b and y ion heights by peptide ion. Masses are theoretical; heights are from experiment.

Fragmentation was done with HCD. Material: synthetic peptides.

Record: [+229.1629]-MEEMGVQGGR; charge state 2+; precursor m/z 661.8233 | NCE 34
	175.12 75 (y(1))
	361.21 50 (b(1))
	490.25 50 (b(2))
	573.31 25 (y(6))
	619.30 75 (b(3))
	704.35 75 (y(7))
	750.34 25 (b(4))
	807.36 100 (b(5))
	833.39 50 (y(8))
	906.43 75 (b(6))
	962.44 50 (y(9))
	1034.48 25 (b(7))
	1148.53 25 (b(9))

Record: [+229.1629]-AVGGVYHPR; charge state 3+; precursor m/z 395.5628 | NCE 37
	175.12 76 (y(1))
	205.12 10 (y(3)(2+))
	272.17 57 (y(2))
	286.65 3 (y(4)(2+))
	301.21 31 (b(1))
	400.28 16 (b(2))
	409.23 27 (y(3))
	457.30 36 (b(3))
	514.32 100 (b(4))
	572.29 31 (y(4))
	613.39 26 (b(5))
	671.36 2 (y(5))
	728.38 2 (y(6))
	776.45 3 (b(6))
	785.41 5 (y(7))

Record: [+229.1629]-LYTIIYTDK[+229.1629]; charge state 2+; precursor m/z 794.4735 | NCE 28
	343.25 61 (b(1))
	376.28 100 (y(1))
	491.30 14 (y(2))
	506.32 37 (b(2))
	592.35 24 (y(3))
	607.37 33 (b(3))
	720.45 43 (b(4))
	755.41 55 (y(4))
	833.53 47 (b(5))
	868.50 48 (y(5))
	981.58 18 (y(6))
	996.60 15 (b(6))
	1082.63 22 (y(7))
	1097.64 5 (b(7))
	1212.67 39 (b(8))
	1245.69 31 (y(8))

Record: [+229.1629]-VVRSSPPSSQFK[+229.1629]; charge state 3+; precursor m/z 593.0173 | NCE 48
	292.71 33 (b(3)(2+))
	329.24 100 (b(1))
	336.22 6 (b(4)(2+))
	376.28 76 (y(1))
	379.74 10 (b(5)(2+))
	428.31 50 (b(2))
	476.79 5 (b(7)(2+))
	510.29 7 (y(7)(2+))
	520.31 7 (b(8)(2+))
	523.34 48 (y(2))
	563.82 4 (b(9)(2+))
	584.41 8 (b(3))
	627.85 3 (b(10)(2+))
	651.40 10 (y(3))
	671.44 3 (b(4))
	738.43 14 (y(4))
	758.47 6 (b(5))
	825.47 14 (y(5))
	922.52 13 (y(6))
	1019.57 5 (y(7))
	1039.61 2 (b(8))
	1126.64 4 (b(9))

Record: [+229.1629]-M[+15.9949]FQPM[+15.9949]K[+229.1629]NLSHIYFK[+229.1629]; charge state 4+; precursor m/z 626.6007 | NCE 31
	343.71 1 (y(3)(2+))
	376.28 17 (y(1))
	377.21 2 (b(1))
	400.25 2 (y(4)(2+))
	468.78 10 (y(5)(2+))
	512.29 2 (y(6)(2+))
	523.34 42 (y(2))
	524.27 2 (b(2))
	568.97 30 (b(10)(3+))
	585.67 15 (y(10)(3+))
	606.67 16 (b(11)(3+))
	618.02 3 (y(11)(3+))
	627.34 54 (b(6)(2+))
	652.33 10 (b(3))
	661.02 7 (b(12)(3+))
	684.36 5 (b(7)(2+))
	686.41 100 (y(3))
	709.73 1 (y(13)(3+))
	740.91 9 (b(8)(2+))
	784.42 25 (b(9)(2+))
	799.49 28 (y(4))
	852.95 14 (b(10)(2+))
	878.01 1 (y(10)(2+))
	926.53 3 (y(11)(2+))
	936.55 4 (y(5))
	1023.58 3 (y(6))

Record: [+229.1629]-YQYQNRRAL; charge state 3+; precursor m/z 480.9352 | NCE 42
	132.10 8 (y(1))
	203.14 3 (y(2))
	258.17 1 (y(4)(2+))
	315.20 2 (y(5)(2+))
	359.24 12 (y(3))
	379.23 2 (y(6)(2+))
	393.23 86 (b(1))
	460.76 3 (y(7)(2+))
	515.34 1 (y(4))
	521.29 100 (b(2))
	524.79 7 (y(8)(2+))
	541.78 7 (b(6)(2+))
	684.36 14 (b(3))
	757.44 1 (y(6))
	812.41 3 (b(4))
	920.51 1 (y(7))
	926.46 1 (b(5))

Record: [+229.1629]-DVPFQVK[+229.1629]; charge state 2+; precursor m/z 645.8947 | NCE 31
	345.20 43 (b(1))
	376.28 26 (y(1))
	424.27 2 (y(5)(2+))
	444.27 70 (b(2))
	473.80 5 (y(6)(2+))
	475.34 12 (y(2))
	603.40 9 (y(3))
	688.39 6 (b(4))
	750.47 7 (y(4))
	816.45 13 (b(5))
	847.52 100 (y(5))
	915.51 12 (b(6))
	946.59 20 (y(6))

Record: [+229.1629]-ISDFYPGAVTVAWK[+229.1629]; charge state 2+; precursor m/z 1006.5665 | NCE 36
	343.25 32 (b(1))
	376.28 82 (y(1))
	430.29 12 (b(2))
	545.31 100 (b(3))
	562.36 48 (y(2))
	633.39 47 (y(3))
	692.38 60 (b(4))
	732.46 15 (y(4))
	833.51 16 (y(5))
	855.45 62 (b(5))
	932.58 6 (y(6))
	1003.61 5 (y(7))
	1009.52 7 (b(7))
	1080.56 13 (b(8))
	1157.69 36 (y(9))
	1179.62 9 (b(9))
	1320.75 7 (y(10))

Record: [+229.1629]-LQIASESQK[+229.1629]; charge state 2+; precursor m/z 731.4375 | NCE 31
	343.25 71 (b(1))
	376.28 41 (y(1))
	471.31 92 (b(2))
	504.33 8 (y(2))
	584.40 60 (b(3))
	591.37 62 (y(3))
	655.43 39 (b(4))
	720.41 20 (y(4))
	742.47 19 (b(5))
	807.44 52 (y(5))
	871.51 40 (b(6))
	878.48 100 (y(6))
	958.54 15 (b(7))
	991.56 58 (y(7))
	1086.60 10 (b(8))
	1119.62 77 (y(8))

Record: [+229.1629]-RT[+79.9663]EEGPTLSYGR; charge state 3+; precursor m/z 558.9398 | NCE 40
	175.12 55 (y(1))
	193.64 24 (b(1)(2+))
	232.14 12 (y(2))
	284.15 54 (b(2)(2+))
	348.67 19 (b(3)(2+))
	386.27 7 (b(1))
	395.20 23 (y(3))
	397.21 18 (y(7)(2+))
	413.19 46 (b(4)(2+))
	441.70 23 (b(5)(2+))
	482.24 100 (y(4))
	490.23 4 (b(6)(2+))
	540.75 7 (b(7)(2+))
	595.32 62 (y(5))
	597.29 4 (b(8)(2+))
	640.81 4 (b(9)(2+))
	696.37 53 (y(6))
	793.42 50 (y(7))
	850.44 62 (y(8))
	882.39 3 (b(5))
	979.48 18 (y(9))
	1108.53 20 (y(10))

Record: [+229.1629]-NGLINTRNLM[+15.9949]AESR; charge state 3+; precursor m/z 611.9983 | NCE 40
	175.12 42 (y(1))
	262.15 100 (y(2))
	344.21 12 (b(1))
	391.19 5 (y(3))
	401.23 24 (b(2))
	462.23 18 (y(4))
	499.80 15 (b(7)(2+))
	514.32 59 (b(3))
	556.82 16 (b(8)(2+))
	609.27 1 (y(5))
	613.36 14 (b(9)(2+))
	627.40 34 (b(4))
	686.88 4 (b(10)(2+))
	722.40 2 (b(11)(2+))
	741.45 37 (b(5))
	786.92 3 (b(12)(2+))
	830.44 3 (b(13)(2+))
	836.39 1 (y(7))
	842.49 6 (b(6))
	998.59 1 (b(7))